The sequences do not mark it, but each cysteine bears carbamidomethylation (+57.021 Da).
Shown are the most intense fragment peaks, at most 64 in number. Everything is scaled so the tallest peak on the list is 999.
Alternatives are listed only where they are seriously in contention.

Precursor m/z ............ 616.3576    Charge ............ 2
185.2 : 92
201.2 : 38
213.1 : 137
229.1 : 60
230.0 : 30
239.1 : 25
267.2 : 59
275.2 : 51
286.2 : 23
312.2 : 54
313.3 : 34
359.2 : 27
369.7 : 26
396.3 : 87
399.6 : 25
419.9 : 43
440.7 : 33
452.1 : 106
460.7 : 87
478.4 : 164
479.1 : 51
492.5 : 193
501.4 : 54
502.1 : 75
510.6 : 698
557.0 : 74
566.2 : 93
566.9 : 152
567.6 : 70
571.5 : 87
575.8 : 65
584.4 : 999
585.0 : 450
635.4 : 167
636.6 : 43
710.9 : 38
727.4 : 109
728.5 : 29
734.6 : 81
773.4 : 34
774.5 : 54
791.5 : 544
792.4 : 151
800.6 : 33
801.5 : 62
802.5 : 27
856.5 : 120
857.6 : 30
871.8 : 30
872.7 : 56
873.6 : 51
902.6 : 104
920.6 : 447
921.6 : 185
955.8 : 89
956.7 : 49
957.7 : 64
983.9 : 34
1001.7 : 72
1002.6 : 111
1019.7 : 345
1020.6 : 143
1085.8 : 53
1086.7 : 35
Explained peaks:
275.2,y(2)
635.4,y(5)
734.6,y(6)
791.5,y(7)
396.3,y(7)++
920.6,y(8)
460.7,y(8)++
1019.7,y(9)
510.6,y(9)++
566.9,y(10)++
312.2,b(3)
957.7,b(9)
1085.8,b(10)
774.5,y(7)-NH3
902.6,y(8)-H2O
1001.7,y(9)-H2O
1002.6,y(9)-NH3
185.2,a(2)
636.6,y(5) isotope
792.4,y(7) isotope
921.6,y(8) isotope
1020.6,y(9) isotope
1086.7,b(10) isotope
Suggested sequence: VLVEGVNM[Oxidation]VKK
ID confidence: very high
Competing matches: n/a
Elemental formula: C54H98N14O16S
Precursor mass error: +0.0 ppm
Explained intensity: 50%
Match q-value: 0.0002
Order not fixed by the main ion series: N7-V9

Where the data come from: Derived from Bacillus subtilis subsp. subtilis str. 168. The study looks for new ribosome rescue factors in Bacillus subtilis and identifies YlmH as a ribosome-associated quality control factor. Proteomics of anti-FLAG pull-downs (YlmH-FLAG, other tagged proteins and an untagged control) confirmed that YlmH co-purifies with 50S ribosomal subunit proteins. Sample details: strain: 168; material: cells; medium: LB; extract: anti-FLAG affinity pull-down, in-gel tryptic digest. The proteins underwent trypsin digestion. What were the spectra measured on? Q Exactive Plus. The fragment scans are low resolution (about ±0.5 m/z).